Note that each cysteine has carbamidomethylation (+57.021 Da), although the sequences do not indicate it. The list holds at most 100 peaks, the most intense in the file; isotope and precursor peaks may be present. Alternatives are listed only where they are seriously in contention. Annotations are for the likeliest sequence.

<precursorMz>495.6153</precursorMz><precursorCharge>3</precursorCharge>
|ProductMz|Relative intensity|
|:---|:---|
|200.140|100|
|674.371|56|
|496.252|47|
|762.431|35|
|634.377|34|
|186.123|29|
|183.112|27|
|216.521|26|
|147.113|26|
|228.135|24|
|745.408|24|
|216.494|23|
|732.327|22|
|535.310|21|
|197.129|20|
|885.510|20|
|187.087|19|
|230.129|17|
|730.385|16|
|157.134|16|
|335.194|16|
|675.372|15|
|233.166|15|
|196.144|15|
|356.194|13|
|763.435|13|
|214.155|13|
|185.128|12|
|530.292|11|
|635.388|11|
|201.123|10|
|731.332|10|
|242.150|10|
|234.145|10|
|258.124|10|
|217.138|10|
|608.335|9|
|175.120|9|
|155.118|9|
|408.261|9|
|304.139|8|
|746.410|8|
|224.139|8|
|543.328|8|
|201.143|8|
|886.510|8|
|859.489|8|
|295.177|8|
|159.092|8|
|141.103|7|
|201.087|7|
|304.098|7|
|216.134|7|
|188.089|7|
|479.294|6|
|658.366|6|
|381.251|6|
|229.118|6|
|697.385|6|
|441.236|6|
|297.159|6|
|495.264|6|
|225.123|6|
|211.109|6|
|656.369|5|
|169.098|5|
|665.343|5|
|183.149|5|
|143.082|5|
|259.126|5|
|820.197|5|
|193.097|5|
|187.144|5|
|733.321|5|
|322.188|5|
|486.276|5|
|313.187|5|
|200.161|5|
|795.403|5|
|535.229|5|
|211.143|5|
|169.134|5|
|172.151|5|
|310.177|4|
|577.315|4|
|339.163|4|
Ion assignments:
674.371 y6
147.113 y1
335.194 y3
675.372 y6 isotope
214.155 a2
530.292 y10++
242.150 b2
234.145 y2
608.335 b6-H2O
408.261 b4-H2O
224.139 b2-H2O
859.489 y8
295.177 b3-H2O
159.092 y3-H2O++
216.134 y2-H2O
479.294 b5-H2O
441.236 int(PLET)
225.123 b2-NH3
313.187 b3
577.315 y5
Proposed peptide: QLALAEGKPLETSK
Posterior probability: 99%
Modifications: none; Monoisotopic mass: 1483.8246 Da; Mass error: -0.4 ppm; Share of listed intensity explained: 22%; Cleavages seen: 9 of 13; Measured neutral mass: 1483.824 Da
Looks chimeric with: NLQVSLTSK [z=2] - b2 228.135, b3 356.194, y5 535.310, y6 634.377, y7 762.431

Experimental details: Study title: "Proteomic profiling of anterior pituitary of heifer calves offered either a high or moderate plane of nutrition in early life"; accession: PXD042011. The sample was sourced from Bos taurus. Experimental condition: material: anterior pituitary; time: 21 weeks of age. Digested with trypsin. Precursors were fragmented using HCD; instrument: Q Exactive HF.